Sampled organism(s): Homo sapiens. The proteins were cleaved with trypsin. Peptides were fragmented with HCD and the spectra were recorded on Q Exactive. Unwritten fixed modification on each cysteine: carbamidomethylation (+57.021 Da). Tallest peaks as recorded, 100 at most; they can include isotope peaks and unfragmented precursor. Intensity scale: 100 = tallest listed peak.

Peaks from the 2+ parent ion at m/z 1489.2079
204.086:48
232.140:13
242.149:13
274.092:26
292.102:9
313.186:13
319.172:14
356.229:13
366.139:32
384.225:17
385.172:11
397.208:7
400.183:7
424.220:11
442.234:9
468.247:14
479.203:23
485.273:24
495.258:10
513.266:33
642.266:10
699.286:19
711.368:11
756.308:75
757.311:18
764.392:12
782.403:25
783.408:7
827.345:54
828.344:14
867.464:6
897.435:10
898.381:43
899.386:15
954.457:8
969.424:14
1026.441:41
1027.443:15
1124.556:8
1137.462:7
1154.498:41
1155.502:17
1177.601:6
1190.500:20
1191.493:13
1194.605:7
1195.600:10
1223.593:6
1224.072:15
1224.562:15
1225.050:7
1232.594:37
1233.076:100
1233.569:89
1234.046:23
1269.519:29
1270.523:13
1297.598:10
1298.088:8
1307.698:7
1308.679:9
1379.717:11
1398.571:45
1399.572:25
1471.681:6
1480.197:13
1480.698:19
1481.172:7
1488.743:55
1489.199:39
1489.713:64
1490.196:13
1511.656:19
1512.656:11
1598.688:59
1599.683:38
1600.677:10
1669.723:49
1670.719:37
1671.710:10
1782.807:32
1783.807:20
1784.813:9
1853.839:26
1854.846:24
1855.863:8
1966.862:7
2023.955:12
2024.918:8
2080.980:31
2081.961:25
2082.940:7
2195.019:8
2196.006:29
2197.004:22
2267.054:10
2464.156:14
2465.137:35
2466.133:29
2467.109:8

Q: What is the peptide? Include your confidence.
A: GLAAAEPTAN[Deamidated]GGLALASIEDQGAAAGGYCGSR
Match probability: 95%
Other possibilities: none

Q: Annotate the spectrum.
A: 242.149 b3+, 313.186 b4+, 319.172 y3+, 356.229 a5+, 384.225 b5+, 385.172 internal-PTAN[Deamidated], 479.203 y4+, 485.273 a6+, 495.258 b6-H2O+, 513.266 b6+, 642.266 y5+, 699.286 y6+, 711.368 b8+, 756.308 y7+, 757.311 y7+ 13C, 764.392 b9-H2O+, 782.403 b9+, 783.408 b9+ 13C, 827.345 y8+, 828.344 y8+ 13C, 897.435 b10+, 898.381 y9+, 899.386 y9+ 13C, 954.457 b11+, 969.424 y10+, 1026.441 y11+, 1027.443 y11+ 13C, 1124.556 b13+, 1137.462 y12-NH3+, 1154.498 y12+, 1155.502 y12+ 13C, 1195.600 b14+, 1224.072 y26-H2O++, 1233.076 y26++, 1233.569 y26++ 13C, 1269.519 y13+, 1270.523 y13+ 13C, 1297.598 y27++, 1308.679 b15+, 1379.717 b16+, 1398.571 y14+, 1399.572 y14+ 13C, 1480.197 precursor-H2O++, 1480.698 precursor-H2O++ 13C, 1489.199 precursor++, 1511.656 y15+, 1512.656 y15+ 13C, 1598.688 y16+, 1599.683 y16+ 13C, 1600.677 y16+ 13C2, 1669.723 y17+, 1670.719 y17+ 13C, 1671.710 y17+ 13C2, 1782.807 y18+, 1783.807 y18+ 13C, 1784.813 y18+ 13C2, 1853.839 y19+, 1854.846 y19+ 13C, 1855.863 y19+ 13C2, 2023.955 y21+, 2080.980 y22+, 2196.006 y23+, 2197.004 y23+ 13C, 2267.054 y24+, 2465.137 y26+, 2466.133 y26+ 13C

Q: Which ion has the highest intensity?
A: The m/z 1233.076 peak is y26++, meaning the last 26 residues (PTANGGLALASIEDQGAAAGGYCGSR), charge 2+.